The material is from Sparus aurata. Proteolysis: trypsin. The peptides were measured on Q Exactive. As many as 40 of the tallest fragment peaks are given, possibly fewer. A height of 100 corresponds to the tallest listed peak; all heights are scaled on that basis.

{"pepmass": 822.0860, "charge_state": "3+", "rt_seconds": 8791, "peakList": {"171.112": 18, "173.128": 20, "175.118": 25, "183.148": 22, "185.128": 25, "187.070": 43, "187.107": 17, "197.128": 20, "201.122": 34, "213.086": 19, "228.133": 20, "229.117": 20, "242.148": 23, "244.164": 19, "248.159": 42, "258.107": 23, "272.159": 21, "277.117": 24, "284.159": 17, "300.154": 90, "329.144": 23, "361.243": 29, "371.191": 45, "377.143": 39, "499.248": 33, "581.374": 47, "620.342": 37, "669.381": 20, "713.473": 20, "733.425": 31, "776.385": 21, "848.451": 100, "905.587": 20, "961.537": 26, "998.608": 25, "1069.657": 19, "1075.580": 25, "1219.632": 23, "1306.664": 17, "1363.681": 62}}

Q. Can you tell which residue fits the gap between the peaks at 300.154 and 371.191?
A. That is a gap of 71.037, so it matches alanine (A) (residue mass 71.037).

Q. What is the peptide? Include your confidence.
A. DAIAAGIFNDLGSGSNIDLC(cam)VITK, probability 0.99

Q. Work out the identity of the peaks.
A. 848.451 is y7, 300.154 is b3, 1363.681 is y13, 371.191 is b4, 187.070 is b2, 248.159 is y2, 377.143 is internal FND, 620.342 is y5, 201.122 is internal DL-CO, 499.248 is b6, 733.425 is y6, 361.243 is y3, 961.537 is y8, 185.128 is internal AI, 1075.580 is y9, 242.148 is internal AGI, 1219.632 is y11, 272.159 is a3, 228.133 is internal NI, 229.117 is internal DL, 171.112 is internal GI, 1306.664 is y12

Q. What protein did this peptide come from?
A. Proteasome subunit beta (PSMB7, A0A671XMX3), residues 200 to 223.

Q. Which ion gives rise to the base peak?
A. What appears at m/z 848.451 is y7, namely the last 7 residues (DLCVITK), charge 1+.

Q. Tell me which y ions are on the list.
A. y2, y3, y5, y6, y7, y8, y9, y11, y12 and y13.